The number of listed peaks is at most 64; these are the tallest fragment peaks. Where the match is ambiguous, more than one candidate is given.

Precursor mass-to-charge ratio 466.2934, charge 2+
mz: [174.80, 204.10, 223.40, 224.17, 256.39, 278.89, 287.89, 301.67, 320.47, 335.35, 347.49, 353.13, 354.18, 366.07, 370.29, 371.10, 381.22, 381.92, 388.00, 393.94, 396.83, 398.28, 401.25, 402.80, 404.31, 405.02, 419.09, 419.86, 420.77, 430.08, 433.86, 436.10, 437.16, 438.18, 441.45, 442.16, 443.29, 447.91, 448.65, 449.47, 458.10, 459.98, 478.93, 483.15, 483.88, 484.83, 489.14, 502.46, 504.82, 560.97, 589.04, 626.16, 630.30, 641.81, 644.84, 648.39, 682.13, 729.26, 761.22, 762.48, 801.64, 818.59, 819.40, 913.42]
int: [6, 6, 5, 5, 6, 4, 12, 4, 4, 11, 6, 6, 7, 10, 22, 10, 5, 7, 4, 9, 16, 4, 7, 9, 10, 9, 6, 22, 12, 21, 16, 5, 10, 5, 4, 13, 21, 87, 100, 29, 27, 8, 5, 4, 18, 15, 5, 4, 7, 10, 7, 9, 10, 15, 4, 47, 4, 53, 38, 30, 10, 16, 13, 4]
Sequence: LGISIISTK
Match confidence: 99%
Calculated monoisotopic mass: 930.5750 Da; Intensity explained: 25%; Bonds covered: 4 of 8; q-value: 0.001; Observed mass: 930.572 Da
Explained peaks:
b4-H2O	353.13
y7++	381.22
y4-H2O	430.08
y4	447.91
y6-H2O	630.30
y6	648.39
y7	761.22
y8	818.59

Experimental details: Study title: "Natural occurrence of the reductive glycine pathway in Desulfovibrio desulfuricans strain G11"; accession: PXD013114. Sample species: Desulfovibrio falkowii. Sample details: strain: G11 (DSM 7057); material: cells; medium: heterotrophic (acetate/H2/CO2/sulphate); time: late exponential phase. The protease here was trypsin. Instrument: LTQ Orbitrap (fragmentation by CID). MS2 resolution: low (0.5 m/z tolerance).